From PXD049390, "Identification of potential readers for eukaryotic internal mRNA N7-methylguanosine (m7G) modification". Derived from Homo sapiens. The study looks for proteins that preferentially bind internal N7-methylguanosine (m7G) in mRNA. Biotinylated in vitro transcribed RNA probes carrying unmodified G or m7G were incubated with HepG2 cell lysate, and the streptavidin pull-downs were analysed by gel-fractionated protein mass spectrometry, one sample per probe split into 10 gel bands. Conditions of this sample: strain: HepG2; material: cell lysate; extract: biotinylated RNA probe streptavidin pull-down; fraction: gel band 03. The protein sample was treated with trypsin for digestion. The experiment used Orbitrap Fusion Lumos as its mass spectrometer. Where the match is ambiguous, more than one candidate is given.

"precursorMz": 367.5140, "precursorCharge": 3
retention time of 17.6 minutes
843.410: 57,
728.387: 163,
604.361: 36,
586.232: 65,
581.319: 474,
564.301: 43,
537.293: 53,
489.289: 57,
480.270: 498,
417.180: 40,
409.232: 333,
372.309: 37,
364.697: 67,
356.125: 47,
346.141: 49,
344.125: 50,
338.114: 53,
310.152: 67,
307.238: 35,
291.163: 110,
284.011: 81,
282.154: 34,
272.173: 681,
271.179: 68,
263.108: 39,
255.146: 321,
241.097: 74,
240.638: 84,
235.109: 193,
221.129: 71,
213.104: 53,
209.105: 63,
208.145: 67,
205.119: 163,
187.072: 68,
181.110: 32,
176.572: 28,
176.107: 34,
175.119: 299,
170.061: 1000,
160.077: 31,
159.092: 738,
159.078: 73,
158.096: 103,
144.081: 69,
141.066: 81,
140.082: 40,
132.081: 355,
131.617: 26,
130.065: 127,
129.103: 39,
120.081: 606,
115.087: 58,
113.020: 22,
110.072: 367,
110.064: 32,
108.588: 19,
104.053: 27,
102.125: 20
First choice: WADFTAHPR [99%]
Calculated monoisotopic mass: 1099.5199 Da; Mass error: +0.2 ppm; Intensity explained: 61%; Backbone bonds with an ion: 7 of 8; Protein match: TATA box-binding protein-associated factor RNA polymerase I subunit C (TAF1C, Q15572); Residues: 390-398; Taxon: Homo sapiens; Order not shown by the fragments: W1-A2
Fragment matches:
175.119: y1
272.173: y2
409.232: y3
205.119: y3(2+)
480.270: y4
240.638: y4(2+)
581.319: y5
291.163: y5(2+)
728.387: y6
364.697: y6(2+)
843.410: y7
255.146: y2-NH3
282.154: y5-H2O(2+)
159.078: internal AD-CO
181.110: internal AH-CO
187.072: internal AD
209.105: internal AH
310.152: internal TAH
110.072: imm. H
120.081: imm. F
159.092: imm. W